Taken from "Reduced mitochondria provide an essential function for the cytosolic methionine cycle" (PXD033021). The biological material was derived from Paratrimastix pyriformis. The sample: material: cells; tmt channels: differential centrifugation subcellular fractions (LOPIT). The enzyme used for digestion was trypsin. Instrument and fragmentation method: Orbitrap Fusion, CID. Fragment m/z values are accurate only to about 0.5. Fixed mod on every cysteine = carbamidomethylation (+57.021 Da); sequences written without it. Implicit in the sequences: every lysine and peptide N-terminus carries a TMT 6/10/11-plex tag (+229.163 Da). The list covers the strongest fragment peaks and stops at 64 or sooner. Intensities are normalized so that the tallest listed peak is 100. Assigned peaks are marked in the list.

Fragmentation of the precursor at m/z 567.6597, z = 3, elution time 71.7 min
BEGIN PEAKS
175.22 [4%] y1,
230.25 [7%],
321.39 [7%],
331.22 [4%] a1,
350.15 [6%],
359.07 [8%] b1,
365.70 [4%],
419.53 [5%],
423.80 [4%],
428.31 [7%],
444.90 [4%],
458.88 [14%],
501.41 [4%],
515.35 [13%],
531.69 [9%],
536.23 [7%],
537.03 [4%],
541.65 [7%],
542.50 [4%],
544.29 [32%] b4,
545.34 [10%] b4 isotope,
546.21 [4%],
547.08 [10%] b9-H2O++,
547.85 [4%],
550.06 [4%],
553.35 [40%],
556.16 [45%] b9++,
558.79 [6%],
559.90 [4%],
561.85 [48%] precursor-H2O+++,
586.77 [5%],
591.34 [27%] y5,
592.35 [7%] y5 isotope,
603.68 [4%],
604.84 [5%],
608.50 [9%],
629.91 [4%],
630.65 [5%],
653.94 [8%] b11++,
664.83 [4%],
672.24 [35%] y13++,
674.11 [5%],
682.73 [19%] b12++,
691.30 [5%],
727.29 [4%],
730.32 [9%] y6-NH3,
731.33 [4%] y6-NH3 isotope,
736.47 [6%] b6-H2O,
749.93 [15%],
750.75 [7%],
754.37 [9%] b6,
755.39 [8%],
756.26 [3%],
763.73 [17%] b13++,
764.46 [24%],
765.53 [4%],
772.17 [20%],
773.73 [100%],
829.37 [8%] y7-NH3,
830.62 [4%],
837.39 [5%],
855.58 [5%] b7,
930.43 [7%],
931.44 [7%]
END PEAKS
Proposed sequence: EGAGPLTVRPVGYR
ID confidence: almost certain
Elemental formula: C73[13C]4H126N21[15N]O21
Precursor mass error: +0.0 ppm
Explained intensity: 43%
Protein match: Microtubule-associated protein (PAPYR_2666, A0ABQ8UT06)
Protein's organism: Paratrimastix pyriformis